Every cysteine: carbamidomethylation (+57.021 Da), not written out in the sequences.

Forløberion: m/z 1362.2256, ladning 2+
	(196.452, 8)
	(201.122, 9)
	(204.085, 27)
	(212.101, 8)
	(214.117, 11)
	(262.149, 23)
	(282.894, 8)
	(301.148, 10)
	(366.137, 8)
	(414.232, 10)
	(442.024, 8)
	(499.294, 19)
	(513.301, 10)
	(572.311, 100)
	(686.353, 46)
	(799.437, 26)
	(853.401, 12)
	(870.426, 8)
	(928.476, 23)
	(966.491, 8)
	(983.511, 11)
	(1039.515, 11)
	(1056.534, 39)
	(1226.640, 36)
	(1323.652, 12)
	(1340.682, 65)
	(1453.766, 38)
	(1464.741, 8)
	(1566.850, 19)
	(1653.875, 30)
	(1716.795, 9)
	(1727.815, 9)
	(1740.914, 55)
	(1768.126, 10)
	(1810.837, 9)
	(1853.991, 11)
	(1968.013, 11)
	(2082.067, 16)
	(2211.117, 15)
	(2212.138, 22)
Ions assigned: y2 at 262.149 | y5 at 572.311 | y6 at 686.353 | y7 at 799.437 | y8 at 928.476 | y9 at 1056.534 | y11 at 1226.640 | y12 at 1340.682 | y13 at 1453.766 | y14 at 1566.850 | y15 at 1653.875 | y16 at 1740.914 | y17 at 1853.991 | y19 at 2082.067 | y20 at 2211.117 | b2 at 201.122 | b4 at 414.232 | b5 at 513.301 | b8 at 870.426 | b9 at 983.511 | y9-NH3 at 1039.515 | y12-NH3 at 1323.652 | b8-NH3 at 853.401 | b9-NH3 at 966.491 | int NP at 212.101 | int VN at 214.117 | int SVN at 301.148 | y20 isotope at 2212.138
Leading candidate: ISVNVENNLSSLINGIQELNPNVSR
Estimated confidence: 99%
Mods: none; Calculated monoisotopic mass: 2722.4250 Da; Error: +4.3 ppm; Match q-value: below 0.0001; Protein's organism: Sparus aurata

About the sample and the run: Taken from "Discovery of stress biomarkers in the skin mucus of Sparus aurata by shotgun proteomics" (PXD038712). Species of origin: Sparus aurata. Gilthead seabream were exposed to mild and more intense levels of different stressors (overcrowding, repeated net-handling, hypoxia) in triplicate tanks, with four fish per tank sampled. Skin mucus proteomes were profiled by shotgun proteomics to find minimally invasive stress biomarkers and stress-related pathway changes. Sample conditions: material: skin mucus; treatment: hypoxia. The peptides result from digestion with trypsin. The measurements were made on Q Exactive.